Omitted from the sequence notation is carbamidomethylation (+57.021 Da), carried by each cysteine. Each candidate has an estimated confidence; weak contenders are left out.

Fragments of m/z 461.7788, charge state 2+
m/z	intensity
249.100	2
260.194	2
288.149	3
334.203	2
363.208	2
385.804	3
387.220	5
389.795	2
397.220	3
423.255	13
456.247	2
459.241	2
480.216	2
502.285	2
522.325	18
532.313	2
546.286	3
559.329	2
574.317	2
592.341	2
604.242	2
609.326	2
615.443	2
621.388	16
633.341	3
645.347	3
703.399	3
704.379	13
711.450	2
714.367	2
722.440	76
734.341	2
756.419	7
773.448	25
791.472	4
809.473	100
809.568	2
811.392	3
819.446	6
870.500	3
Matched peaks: 260.194 is y2, 423.255 is y3, 522.325 is y4, 621.388 is y5, 722.440 is y6, 809.473 is y7, 791.472 is y7-H2O, 645.347 is b6-H2O, 387.220 is internal STVV
Candidates, best first:
* LSTVVYLK (confidence 99%)
Modified residues: none
Formula: C44H75N9O12
Calculated monoisotopic mass: 921.5535 Da
Error: -11.3 ppm
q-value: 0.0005
Source protein: Importin N-terminal domain-containing protein (PDIGIT_LOCUS13461, A0A9W4USR1)
Species: Periconia digitata
Neutral mass: 921.543 Da

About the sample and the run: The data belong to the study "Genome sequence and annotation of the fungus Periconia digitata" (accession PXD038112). Species of origin: Periconia digitata. Recorded for this sample: strain: Y3 (CNCM I-4278); material: mycelium. Peptides were generated by digestion with trypsin. Acquisition instrument: timsTOF Pro.